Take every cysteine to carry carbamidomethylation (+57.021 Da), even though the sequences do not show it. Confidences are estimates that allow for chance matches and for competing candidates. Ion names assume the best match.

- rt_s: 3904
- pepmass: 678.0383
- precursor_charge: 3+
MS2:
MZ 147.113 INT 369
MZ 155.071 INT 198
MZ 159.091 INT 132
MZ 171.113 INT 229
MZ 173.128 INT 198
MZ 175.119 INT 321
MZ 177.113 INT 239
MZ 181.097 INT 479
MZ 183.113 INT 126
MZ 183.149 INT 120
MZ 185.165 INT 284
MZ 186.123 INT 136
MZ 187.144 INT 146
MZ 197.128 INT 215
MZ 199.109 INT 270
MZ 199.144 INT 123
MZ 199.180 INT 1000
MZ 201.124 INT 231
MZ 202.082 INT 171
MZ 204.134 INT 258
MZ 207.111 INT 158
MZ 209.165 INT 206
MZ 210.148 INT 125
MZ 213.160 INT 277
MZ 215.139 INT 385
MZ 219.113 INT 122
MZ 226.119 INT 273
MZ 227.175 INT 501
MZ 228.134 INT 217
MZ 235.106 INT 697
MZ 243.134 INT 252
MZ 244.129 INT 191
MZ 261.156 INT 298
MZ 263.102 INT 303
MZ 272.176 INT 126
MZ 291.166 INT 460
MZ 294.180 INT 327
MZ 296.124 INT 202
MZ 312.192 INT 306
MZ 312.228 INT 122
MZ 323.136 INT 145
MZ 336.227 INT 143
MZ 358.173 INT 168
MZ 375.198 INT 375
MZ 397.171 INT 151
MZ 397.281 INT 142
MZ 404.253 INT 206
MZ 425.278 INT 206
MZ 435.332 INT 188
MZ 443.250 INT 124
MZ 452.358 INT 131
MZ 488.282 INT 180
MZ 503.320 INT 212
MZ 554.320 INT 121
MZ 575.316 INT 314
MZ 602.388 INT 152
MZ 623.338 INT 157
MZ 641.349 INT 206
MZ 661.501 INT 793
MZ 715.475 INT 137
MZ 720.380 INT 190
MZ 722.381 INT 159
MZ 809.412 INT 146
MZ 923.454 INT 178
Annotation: y1 147.113, a2 199.180, b2-H2O 209.165, b2 227.175, y2-NH3 244.129, y2 261.156, internal PTL-H2O 294.180, internal PTL 312.192, y3-NH3 358.173, y3 375.198, internal PTLL 425.278, b4 443.250, y4 488.282, internal PTLLE 554.320, y5 575.316, b6-H2O 623.338, b6 641.349, y6 722.381, y7 809.412, y8 923.454
Best candidate: IITDPTLLEINSFSLNNK - 99%
PTMs: none
Theoretical neutral mass: 2031.0888 Da
Mass error: +2.1 ppm
Intensity explained: 35%
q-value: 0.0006
Neutral mass: 2031.093 Da
Residues whose order the peaks leave open: T3-D4, P5-T6, L7-I10

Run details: The peptides come from proteins digested with trypsin. Dissociation method: HCD.